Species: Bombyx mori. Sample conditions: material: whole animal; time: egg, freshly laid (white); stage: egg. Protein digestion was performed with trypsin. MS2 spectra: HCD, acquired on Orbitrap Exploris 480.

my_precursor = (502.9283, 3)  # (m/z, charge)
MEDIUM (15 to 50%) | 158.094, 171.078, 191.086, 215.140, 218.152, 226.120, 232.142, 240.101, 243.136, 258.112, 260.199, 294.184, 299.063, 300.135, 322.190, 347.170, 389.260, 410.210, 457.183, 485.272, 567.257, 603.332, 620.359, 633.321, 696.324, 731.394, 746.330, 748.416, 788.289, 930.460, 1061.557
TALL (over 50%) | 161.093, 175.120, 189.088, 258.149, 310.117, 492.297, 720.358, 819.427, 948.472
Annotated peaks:
mz,ion
633.321,y(5)
720.358,y(6)
819.427,y(7)
948.472,y(8)
1061.557,y(9)
189.088,b(2)
930.460,y(8)-H2O
171.078,b(2)-H2O
258.112,b(3)-H2O
161.093,a(2)
258.149,internal SGL
Potential peptides:
- STSGLLEVSEDNKK, high, 90%
PTMs: none | Elemental formula: C62H107N17O26 | Theoretical neutral mass: 1505.7573 Da | Precursor error: +3.8 ppm | Backbone bonds with an ion: 6 of 13 | Protein match: La protein homolog (A0A8R1WIK7) | Species: Bombyx mori